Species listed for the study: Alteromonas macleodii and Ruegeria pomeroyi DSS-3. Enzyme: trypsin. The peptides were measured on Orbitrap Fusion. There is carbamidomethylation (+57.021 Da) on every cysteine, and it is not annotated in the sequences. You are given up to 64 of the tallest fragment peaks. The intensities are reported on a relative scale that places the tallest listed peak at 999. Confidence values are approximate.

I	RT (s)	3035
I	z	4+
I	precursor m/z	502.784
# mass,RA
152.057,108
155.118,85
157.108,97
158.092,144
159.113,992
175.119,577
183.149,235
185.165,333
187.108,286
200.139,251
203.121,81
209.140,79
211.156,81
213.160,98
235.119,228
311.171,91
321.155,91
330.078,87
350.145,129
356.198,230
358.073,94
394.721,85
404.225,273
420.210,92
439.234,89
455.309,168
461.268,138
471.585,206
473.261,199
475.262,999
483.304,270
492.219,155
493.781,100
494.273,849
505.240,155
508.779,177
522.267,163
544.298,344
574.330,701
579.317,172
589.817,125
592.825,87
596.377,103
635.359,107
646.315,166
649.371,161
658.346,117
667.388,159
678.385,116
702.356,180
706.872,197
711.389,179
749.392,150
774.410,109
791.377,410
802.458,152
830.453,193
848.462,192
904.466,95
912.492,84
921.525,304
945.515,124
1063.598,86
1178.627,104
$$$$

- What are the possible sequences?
  * SVAKPLPHDAAPLHVAGTAR: 99%

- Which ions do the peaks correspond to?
  y1-H2O (157.108), y1-NH3 (158.092), a2 (159.113), y1 (175.119), b2 (187.108), AK internal (200.139), PH internal (235.119), PHD internal (350.145), y7^2 (356.198), y4 (404.225), y13^3 (439.234), y9^2 (461.268), y14^3 (471.585), b9^2 (473.261), y5 (475.262), PHDAA internal (492.219), b10^2 (508.779), b11^2 (544.298), y6 (574.330), y12^2 (589.817), b12^2 (592.825), b6 (596.377), b13^2 (649.371), y13^2 (658.346), y14^2 (706.872), y7 (711.389), y9 (921.525), b9 (945.515), y11 (1063.598), y12 (1178.627)
Likely co-fragmented peptide: RVNIPSYR, 2+, precursor 502.79. Ions: b4 (483.304), y4 (522.267), b6 (667.388), y6 (749.392), b7 (830.453), y7 (848.462)